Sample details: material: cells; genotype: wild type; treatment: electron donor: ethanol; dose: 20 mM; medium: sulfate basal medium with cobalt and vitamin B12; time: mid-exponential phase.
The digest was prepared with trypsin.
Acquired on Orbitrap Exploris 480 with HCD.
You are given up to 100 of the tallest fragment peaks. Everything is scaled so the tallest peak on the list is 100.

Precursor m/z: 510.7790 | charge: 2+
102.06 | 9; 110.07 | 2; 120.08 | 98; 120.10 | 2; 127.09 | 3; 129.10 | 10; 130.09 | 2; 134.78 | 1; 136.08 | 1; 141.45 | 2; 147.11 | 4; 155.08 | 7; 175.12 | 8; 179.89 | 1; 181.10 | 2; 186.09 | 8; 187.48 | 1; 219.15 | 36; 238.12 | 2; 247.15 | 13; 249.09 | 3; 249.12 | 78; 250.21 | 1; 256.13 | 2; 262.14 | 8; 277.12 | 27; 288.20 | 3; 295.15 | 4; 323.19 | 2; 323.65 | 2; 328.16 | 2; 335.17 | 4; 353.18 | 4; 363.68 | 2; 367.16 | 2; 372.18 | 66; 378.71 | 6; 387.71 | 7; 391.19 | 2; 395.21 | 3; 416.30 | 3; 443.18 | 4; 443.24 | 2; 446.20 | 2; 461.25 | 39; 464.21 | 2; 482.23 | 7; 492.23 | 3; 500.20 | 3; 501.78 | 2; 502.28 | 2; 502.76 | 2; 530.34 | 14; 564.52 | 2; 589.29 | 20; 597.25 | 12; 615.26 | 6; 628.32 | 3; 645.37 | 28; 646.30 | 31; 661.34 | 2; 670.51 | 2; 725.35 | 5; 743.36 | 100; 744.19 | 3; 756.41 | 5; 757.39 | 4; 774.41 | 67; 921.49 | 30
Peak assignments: 175.12: y1 +R; 288.20: y2 +I; 416.30: y3 +K; 530.34: y4 +N; 645.37: y5 +D; 323.19: y5++; 774.41: y6 +E; 387.71: y6++; 921.49: y7 +F; 461.25: y7++; 247.15: b2 +VF; 756.41: y6-H2O; 757.39: y6-NH3; 378.71: y6-H2O++; 219.15: a2; 501.78: precursor-H2O++; 249.12: int FE-CO; 277.12: int FE; 102.06: E immonium; 120.08: F immonium; 502.28: precursor-H2O++ iso1
Peptide: VFEDNKIR (prob. 0.99)
Modifications: none
Elemental formula: C45H73N13O14
Calculated mass: 1019.5400 Da
Matched intensity: 57%
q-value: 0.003
Observed mass: 1019.543 Da
Order not fixed by the main ion series: none